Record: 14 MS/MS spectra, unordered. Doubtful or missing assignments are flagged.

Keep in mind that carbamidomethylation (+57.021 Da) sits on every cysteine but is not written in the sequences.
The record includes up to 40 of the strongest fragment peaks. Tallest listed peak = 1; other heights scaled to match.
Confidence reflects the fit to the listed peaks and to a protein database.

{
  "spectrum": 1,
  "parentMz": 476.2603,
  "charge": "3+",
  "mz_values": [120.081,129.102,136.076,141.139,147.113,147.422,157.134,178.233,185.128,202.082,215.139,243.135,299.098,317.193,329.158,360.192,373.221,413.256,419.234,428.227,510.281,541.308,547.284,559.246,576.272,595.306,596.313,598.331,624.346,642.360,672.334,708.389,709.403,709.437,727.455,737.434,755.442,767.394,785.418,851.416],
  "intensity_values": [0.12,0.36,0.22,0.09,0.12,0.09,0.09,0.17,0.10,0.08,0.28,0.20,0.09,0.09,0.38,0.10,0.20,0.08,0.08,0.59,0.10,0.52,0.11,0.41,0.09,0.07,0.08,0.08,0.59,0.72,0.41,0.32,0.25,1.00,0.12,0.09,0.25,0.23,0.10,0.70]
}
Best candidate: RGDVLTLLN(-17.03)SNNK
Match probability: 25%
Also possible: RGDVLTLLNSN(-17.03)NK, probability 25%; RGDVLTLLNSNN(-17.03)K, probability 25%
Peak annotations for the leading candidate: y1+ = 147.113, y5+ = 559.246, y6+ = 672.334, y7+ = 785.418, b3+ = 329.158, b4+ = 428.227, b5+ = 541.308, b6+ = 642.360, b7+ = 755.442, y1-H2O+ = 129.102, b6-H2O+ = 624.346, b7-H2O+ = 737.434, int. SN = 202.082, int. LT = 215.139, int. N(-17.03)SN = 299.098

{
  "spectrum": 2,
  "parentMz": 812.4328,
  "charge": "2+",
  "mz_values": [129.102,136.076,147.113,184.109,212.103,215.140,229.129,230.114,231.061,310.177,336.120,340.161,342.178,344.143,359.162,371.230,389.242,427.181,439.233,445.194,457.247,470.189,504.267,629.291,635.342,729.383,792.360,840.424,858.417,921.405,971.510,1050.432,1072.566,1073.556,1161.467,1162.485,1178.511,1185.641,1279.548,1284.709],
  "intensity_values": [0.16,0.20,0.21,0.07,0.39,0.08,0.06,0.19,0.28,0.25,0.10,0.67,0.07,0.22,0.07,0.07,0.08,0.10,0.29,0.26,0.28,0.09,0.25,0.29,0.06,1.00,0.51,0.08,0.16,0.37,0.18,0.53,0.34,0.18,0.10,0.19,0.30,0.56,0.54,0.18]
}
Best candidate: PNQVLTIEPQN(+0.98)ELK
Match probability: 99%
Modifications: deamidation on N11 | Formula: C71H118N18O25 | Monoisotopic mass: 1622.8516 Da | Order taken from the database: P1-N2, P9-Q10, E12-L13
Peak annotations: y1+ = 147.113, y3+ = 389.242, y4+ = 504.267, y6+ = 729.383, y7+ = 858.417, y8+ = 971.510, y9+ = 1072.566, y10+ = 1185.641, y11+ = 1284.709, b2+ = 212.103, b3+ = 340.161, b4+ = 439.233, y1-H2O+ = 129.102, y3-H2O+ = 371.230, y7-H2O+ = 840.424, a2+ = 184.109, int. LT = 215.140, int. NQV = 342.178, int. EPQN(+0.98) = 470.189

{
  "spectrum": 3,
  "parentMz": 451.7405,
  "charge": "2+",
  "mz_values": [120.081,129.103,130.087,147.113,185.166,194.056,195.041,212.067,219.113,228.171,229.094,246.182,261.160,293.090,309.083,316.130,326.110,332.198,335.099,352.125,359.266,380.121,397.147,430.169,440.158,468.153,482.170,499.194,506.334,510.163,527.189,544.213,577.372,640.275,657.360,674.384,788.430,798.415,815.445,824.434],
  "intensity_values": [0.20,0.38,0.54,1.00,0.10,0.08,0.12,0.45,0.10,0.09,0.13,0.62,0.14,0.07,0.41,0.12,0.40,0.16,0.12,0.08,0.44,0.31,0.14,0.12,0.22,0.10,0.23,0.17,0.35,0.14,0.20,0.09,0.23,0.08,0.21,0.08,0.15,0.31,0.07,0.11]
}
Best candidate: NNN(-17.03)AFLVK
Match probability: 45%
Also possible: N(-17.03)NNAFLVK, probability 20%; NN(-17.03)NAFLVK, probability 10%
Peak annotations for the leading candidate: y1+ = 147.113, y2+ = 246.182, y3+ = 359.266, y4+ = 506.334, y5+ = 577.372, y6+ = 674.384, y7+ = 788.430, b2+ = 229.094, b3+ = 326.110, b4+ = 397.147, b5+ = 544.213, y1-H2O+ = 129.103, y1-NH3+ = 130.087, y2-H2O+ = 228.171, y6-NH3+ = 657.360, b2-NH3+ = 212.067, b3-NH3+ = 309.083, b4-NH3+ = 380.121, b5-NH3+ = 527.189, b6-NH3+ = 640.275, int. AF = 219.113, int. FL = 261.160, int. N(-17.03)AF = 316.130, int. AFL = 332.198, int. NN(-17.03)AF = 430.169, imm. F = 120.081

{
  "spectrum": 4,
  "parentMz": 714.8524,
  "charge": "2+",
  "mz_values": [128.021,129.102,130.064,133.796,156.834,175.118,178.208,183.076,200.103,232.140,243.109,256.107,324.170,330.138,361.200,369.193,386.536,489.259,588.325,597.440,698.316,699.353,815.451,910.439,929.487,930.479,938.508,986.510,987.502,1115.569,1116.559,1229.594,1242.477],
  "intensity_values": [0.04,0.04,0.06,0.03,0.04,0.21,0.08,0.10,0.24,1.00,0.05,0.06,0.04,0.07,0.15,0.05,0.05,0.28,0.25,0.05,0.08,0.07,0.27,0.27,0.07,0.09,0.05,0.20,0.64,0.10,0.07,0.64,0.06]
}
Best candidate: AQNQGN(+0.98)VQVQWR
Match probability: 95%
Modifications: deamidation on N6 | Formula: C60H93N21O20 | Monoisotopic mass: 1427.6906 Da | Order taken from the database: A1-Q2, V7-Q8
Peak annotations: y1+ = 175.118, y2+ = 361.200, y3+ = 489.259, y4+ = 588.325, y6+ = 815.451, y7+ = 930.479, y8+ = 987.502, y9+ = 1115.569, y10+ = 1229.594, b2+ = 200.103, y5-NH3+ = 699.353, b2-NH3+ = 183.076, int. QN = 243.109

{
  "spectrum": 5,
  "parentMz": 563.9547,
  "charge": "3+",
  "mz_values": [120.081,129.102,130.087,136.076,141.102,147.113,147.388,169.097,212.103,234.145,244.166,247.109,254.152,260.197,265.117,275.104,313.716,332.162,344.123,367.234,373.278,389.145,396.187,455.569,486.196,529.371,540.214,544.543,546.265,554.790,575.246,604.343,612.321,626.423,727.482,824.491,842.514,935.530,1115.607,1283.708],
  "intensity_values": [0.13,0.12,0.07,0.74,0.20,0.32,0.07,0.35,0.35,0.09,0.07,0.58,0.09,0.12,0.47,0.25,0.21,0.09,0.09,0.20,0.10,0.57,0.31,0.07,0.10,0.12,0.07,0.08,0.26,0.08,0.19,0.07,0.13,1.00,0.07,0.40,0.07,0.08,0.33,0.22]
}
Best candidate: EYNPAYQD(-18.01)TPGVLLK
Match probability: 70%
Also possible: EYNPAYQDT(-18.01)PGVLLK, probability 20%
Peak annotations for the leading candidate: y1+ = 147.113, y2+ = 260.197, y3+ = 373.278, y5+ = 529.371, y6+ = 626.423, y6++ = 313.716, y8+ = 824.491, y10+ = 1115.607, y12+ = 1283.708, b5+ = 575.246, y1-H2O+ = 129.102, y1-NH3+ = 130.087, b2-H2O+ = 275.104, b3-H2O+ = 389.145, b4-H2O+ = 486.196, a2+ = 265.117, int. PA-CO = 141.102, int. PA = 169.097, int. NP = 212.103, int. PGV = 254.152, int. PAY = 332.162, int. PGVL = 367.234, imm. Y = 136.076

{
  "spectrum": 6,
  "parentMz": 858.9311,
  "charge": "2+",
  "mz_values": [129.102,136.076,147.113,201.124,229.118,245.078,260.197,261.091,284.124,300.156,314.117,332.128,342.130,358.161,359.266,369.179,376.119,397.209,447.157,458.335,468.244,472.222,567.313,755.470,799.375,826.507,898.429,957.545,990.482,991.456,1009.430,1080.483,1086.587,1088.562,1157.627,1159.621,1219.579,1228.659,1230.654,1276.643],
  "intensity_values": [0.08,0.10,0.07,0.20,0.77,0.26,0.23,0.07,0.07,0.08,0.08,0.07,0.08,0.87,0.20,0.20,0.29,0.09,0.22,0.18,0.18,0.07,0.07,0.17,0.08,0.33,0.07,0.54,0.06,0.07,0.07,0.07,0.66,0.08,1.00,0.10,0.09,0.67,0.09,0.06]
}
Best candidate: LDEMAAEMAD(-18.01)SIVVLK
Match probability: 55%
Also possible: LDEMAAEMADS(-18.01)IVVLK, probability 35%
Peak annotations for the leading candidate: y1+ = 147.113, y2+ = 260.197, y3+ = 359.266, y4+ = 458.335, y7+ = 755.470, y8+ = 826.507, y9+ = 957.545, y10+ = 1086.587, y11+ = 1157.627, y12+ = 1228.659, b2+ = 229.118, b3+ = 358.161, y1-H2O+ = 129.102, a2+ = 201.124, int. DE = 245.078, int. EM = 261.091, int. EMA-H2O = 314.117, int. EMA = 332.128, int. AD(-18.01)SI = 369.179, int. DEM = 376.119, int. D(-18.01)SIV = 397.209, int. DEMA = 447.157

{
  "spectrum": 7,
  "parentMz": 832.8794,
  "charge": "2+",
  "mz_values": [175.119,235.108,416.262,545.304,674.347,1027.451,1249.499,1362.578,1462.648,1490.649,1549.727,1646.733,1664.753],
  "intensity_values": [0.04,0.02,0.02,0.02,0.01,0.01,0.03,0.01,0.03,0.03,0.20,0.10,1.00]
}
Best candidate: DFSSALNSFEELQR and a sodium ion in place of a proton (+21.982 Da), position not fixed by the fragments
Match probability: 40%
Peak annotations: y1+ = 175.119, y3+ = 416.262, y4+ = 545.304, y13+ = 1549.727, b11+ = 1249.499, b12+ = 1362.578, b13+ = 1490.649, y8-NH3+ = 1027.451, a2+ = 235.108, a13+ = 1462.648, prec+ = 1664.753

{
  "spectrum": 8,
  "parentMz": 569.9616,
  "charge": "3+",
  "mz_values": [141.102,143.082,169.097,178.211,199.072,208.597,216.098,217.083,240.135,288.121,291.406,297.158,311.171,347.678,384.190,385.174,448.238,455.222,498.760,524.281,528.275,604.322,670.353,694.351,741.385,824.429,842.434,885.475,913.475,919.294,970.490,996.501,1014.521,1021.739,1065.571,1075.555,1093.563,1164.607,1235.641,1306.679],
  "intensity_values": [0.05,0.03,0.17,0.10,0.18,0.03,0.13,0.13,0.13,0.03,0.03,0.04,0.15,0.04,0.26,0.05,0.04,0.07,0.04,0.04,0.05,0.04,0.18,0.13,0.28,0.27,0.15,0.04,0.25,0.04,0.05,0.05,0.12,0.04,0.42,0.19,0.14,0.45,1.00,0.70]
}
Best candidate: IREEAAATAT(-18.01)PAAAPAQS
Match probability: 55%
Peak annotations: b4+ = 528.275, b6+ = 670.353, b7+ = 741.385, b8+ = 842.434, b9+ = 913.475, b10+ = 996.501, b10++ = 498.760, b11+ = 1093.563, b12+ = 1164.607, b13+ = 1235.641, b14+ = 1306.679, y2-H2O+ = 216.098, y2-NH3+ = 217.083, y3-NH3+ = 288.121, y4-H2O+ = 384.190, y4-NH3+ = 385.174, y5-H2O+ = 455.222, y8-H2O+ = 694.351, b8-H2O+ = 824.429, b9-H2O++ = 448.238, b11-H2O+ = 1075.555, a9+ = 885.475, a11+ = 1065.571, int. PA-CO = 141.102, int. AA = 143.082, int. PA = 169.097, int. PAA = 240.135, int. PAQ = 297.158, int. PAAA = 311.171

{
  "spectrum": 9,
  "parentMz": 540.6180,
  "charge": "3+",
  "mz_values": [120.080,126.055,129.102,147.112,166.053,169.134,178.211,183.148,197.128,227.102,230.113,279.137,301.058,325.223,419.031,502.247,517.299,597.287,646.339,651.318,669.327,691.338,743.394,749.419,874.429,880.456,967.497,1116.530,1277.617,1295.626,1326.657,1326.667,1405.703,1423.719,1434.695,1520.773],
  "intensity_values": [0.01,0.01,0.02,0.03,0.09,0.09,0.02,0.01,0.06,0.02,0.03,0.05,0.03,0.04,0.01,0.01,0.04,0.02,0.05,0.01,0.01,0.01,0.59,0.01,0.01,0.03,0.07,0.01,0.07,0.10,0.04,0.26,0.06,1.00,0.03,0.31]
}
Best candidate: VPPPINQFTQTLDK, carrying a sodium ion in place of a proton (+21.982 Da) at an undetermined site
Match probability: 40%
Peak annotations: y1+ = 147.112, y7+ = 874.429, y9+ = 1116.530, y11+ = 1326.667, y12+ = 1423.719, y13+ = 1520.773, b2+ = 197.128, y1-H2O+ = 129.102, y12-H2O+ = 1405.703, a2+ = 169.134, int. TQ = 230.113, imm. F = 120.080

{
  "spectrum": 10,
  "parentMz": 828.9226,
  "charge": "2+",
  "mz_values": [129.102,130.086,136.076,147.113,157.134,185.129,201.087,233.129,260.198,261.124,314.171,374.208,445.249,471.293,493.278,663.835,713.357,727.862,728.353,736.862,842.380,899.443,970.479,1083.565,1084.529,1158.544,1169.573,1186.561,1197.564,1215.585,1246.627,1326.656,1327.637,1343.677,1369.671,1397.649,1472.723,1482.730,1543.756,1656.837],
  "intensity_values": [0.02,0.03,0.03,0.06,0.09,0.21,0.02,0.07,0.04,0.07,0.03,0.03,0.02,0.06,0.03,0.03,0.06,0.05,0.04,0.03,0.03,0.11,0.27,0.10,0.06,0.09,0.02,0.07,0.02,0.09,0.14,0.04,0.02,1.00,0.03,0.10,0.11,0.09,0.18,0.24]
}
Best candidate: unidentified

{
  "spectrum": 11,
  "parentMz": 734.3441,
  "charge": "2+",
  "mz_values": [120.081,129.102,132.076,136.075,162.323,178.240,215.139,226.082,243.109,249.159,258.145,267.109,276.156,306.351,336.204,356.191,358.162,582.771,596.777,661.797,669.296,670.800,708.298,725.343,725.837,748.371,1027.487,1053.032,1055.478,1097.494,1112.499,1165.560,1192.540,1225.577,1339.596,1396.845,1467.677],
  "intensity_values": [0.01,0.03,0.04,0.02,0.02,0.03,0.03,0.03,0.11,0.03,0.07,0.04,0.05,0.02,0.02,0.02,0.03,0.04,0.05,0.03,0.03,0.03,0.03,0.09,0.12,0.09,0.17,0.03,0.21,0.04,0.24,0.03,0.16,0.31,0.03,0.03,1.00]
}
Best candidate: NQLSNEISFHEK plus a sodium ion in place of a proton (+21.982 Da), site not determined
Match probability: 40%
Peak annotations: y2+ = 276.156, y9+ = 1112.499, y10+ = 1225.577, b2+ = 243.109, b3+ = 356.191, b6+ = 708.298, b9+ = 1055.478, b10+ = 1192.540, b10++ = 596.777, y1-H2O+ = 129.102, y2-H2O+ = 258.145, b2-NH3+ = 226.082, a9+ = 1027.487, prec-H2O++ = 725.343, prec-NH3++ = 725.837, prec+ = 1467.677, int. HE = 267.109, imm. F = 120.081

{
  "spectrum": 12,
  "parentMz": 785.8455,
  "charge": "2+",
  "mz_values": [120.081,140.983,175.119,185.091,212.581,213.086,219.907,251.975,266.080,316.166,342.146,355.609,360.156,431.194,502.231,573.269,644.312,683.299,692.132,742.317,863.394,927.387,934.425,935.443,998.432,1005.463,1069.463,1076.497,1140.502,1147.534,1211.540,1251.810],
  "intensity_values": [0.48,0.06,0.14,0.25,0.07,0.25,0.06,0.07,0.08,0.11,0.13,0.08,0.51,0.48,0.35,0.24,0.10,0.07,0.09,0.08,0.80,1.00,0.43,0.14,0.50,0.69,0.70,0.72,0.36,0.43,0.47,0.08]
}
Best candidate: DPFAAAAPM(+31.99)YAEER
Match probability: 85%
Modifications: dioxidation on M9 | Formula: C68H99N17O24S | Monoisotopic mass: 1569.6770 Da | Order taken from the database: D1-P2, P8-E13
Peak annotations: y1+ = 175.119, y7+ = 927.387, y8+ = 998.432, y9+ = 1069.463, y10+ = 1140.502, y11+ = 1211.540, b2+ = 213.086, b3+ = 360.156, b4+ = 431.194, b5+ = 502.231, b6+ = 573.269, b7+ = 644.312, b3-H2O+ = 342.146, a2+ = 185.091, int. PFA = 316.166, imm. F = 120.081

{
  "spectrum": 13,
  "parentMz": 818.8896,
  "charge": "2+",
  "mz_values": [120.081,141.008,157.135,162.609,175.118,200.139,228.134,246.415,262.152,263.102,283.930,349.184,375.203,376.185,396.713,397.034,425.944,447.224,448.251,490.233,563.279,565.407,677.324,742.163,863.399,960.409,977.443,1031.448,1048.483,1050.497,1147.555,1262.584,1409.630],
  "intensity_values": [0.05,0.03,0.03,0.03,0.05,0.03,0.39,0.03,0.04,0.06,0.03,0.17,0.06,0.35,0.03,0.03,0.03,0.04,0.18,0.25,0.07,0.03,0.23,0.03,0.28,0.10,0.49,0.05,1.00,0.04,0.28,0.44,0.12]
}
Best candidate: (+43.01)-AIFDVANWNDVSSR
Match probability: 80%
Peak annotations: y1+ = 175.118, y2+ = 262.152, y3+ = 349.184, y4+ = 448.251, y5+ = 563.279, y6+ = 677.324, y7+ = 863.399, y8+ = 977.443, y9+ = 1048.483, y10+ = 1147.555, y11+ = 1262.584, y12+ = 1409.630, b2+ = 228.134, b3+ = 375.203, b4+ = 490.233, y8-NH3+ = 960.409, y9-NH3+ = 1031.448, a2+ = 200.139, int. FD = 263.102, int. IFD = 376.185, imm. F = 120.081

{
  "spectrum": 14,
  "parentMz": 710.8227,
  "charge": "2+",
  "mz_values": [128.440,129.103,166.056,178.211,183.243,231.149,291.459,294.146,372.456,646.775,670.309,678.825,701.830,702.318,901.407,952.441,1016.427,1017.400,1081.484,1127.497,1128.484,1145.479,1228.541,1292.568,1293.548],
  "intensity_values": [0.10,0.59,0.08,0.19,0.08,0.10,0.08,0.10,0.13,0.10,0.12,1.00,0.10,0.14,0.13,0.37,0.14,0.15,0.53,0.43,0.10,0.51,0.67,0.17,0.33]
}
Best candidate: KFEDATVQADM(+15.99)K plus a sodium ion in place of a proton (+21.982 Da), site not determined
Match probability: 40%
Peak annotations: y2+ = 294.146, y8+ = 901.407, y9+ = 1016.427, y10+ = 1145.479, y11+ = 1292.568, y11++ = 646.775, b10+ = 1127.497, y1-H2O+ = 129.103, y10-CH4SO+ = 1081.484, y11-CH4SO+ = 1228.541, prec-CH4SO++ = 678.825, prec-H2O++ = 701.830, prec-NH3++ = 702.318

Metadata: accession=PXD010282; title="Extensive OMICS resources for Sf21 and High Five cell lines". The study covers Spodoptera frugiperda and Trichoplusia ni. Protease: trypsin. Fragments with a clear isotope pattern were recalculated as singly charged ions.